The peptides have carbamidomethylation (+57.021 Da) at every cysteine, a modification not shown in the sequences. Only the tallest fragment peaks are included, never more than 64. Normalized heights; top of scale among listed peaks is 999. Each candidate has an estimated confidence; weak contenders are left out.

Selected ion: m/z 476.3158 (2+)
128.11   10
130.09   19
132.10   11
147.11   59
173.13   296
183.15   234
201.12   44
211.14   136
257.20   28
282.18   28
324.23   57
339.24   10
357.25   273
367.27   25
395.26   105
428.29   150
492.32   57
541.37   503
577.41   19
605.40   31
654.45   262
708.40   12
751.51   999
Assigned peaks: y1+ +K at 147.11, y3+ +PI at 357.25, y4+ +A at 428.29, y5+ +I at 541.37, y6+ +I at 654.45, y7+ +P at 751.51, b2+ +SI at 201.12, y1-NH3+ at 130.09, y3-H2O+ at 339.24, a2+ at 173.13, IP-CO internal at 183.15, IP internal at 211.14, IAP internal at 282.18, IPI internal at 324.23, PIIA internal at 395.26, PIIAP internal at 492.32, PIIAPI internal at 605.40
Proposed peptides:
1) SIPIIAPIK: 99%
Modified residues: none
Formula: C46H82N10O11
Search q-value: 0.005
Measured neutral mass: 950.617 Da

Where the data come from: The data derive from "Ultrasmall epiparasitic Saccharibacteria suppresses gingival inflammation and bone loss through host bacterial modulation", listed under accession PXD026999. The biological source of the sample is Schaalia odontolytica. Sample details: material: cell wall; medium: brain heart infusion (BHI) broth; time: 24 h growth; extract: mutanolysin-released cell wall proteins. Proteins were proteolysed with trypsin. The data come from Orbitrap Fusion.